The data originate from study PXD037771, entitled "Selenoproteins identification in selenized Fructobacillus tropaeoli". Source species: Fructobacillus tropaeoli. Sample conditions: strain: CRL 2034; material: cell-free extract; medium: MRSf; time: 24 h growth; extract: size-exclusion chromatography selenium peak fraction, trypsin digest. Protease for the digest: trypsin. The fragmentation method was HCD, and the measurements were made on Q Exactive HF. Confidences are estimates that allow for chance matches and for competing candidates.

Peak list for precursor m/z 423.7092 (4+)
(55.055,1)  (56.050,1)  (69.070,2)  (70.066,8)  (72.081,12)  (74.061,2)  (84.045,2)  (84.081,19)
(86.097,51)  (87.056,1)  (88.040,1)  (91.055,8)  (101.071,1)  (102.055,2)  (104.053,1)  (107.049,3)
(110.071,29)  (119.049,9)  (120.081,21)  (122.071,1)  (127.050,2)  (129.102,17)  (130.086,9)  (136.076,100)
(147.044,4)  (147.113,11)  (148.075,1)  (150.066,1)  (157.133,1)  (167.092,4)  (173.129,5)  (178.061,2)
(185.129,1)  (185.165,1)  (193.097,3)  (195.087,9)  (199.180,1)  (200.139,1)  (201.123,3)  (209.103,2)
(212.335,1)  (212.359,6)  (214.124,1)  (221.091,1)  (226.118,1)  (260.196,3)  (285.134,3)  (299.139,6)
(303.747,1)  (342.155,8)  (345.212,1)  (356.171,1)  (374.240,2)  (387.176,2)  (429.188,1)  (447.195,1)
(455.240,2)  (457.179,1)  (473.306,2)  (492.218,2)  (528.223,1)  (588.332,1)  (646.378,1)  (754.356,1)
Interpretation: YYGDFHALHDVNLK
Probability: 90%
Modifications: none
Calculated monoisotopic mass: 1690.8104 Da
Cleavages seen: 5 of 13
Source protein: ATPase component (GlnQ) (FTRO_0041730, A0A3F3HF74)
Residues: 12-25
Protein's organism: Fructobacillus tropaeoli
Stretches of unproven order: Y1-H9
Fragment annotation:
72.081  imm. V
74.061  y1 2+
84.081  imm. K-NH3
86.097  imm. L/I
87.056  imm. N
88.040  imm. D
110.071  imm. H
120.081  imm. F
129.102  y1-H2O
130.086  y1-NH3
136.076  imm. Y
147.113  y1
157.133  AL-CO internal
185.129  AL internal
193.097  YG-CO internal
209.103  HA internal
221.091  YG internal
260.196  y2
285.134  FH internal
299.139  a2
356.171  FHA internal
374.240  y3
457.179  GDFH internal
473.306  y4
588.332  y5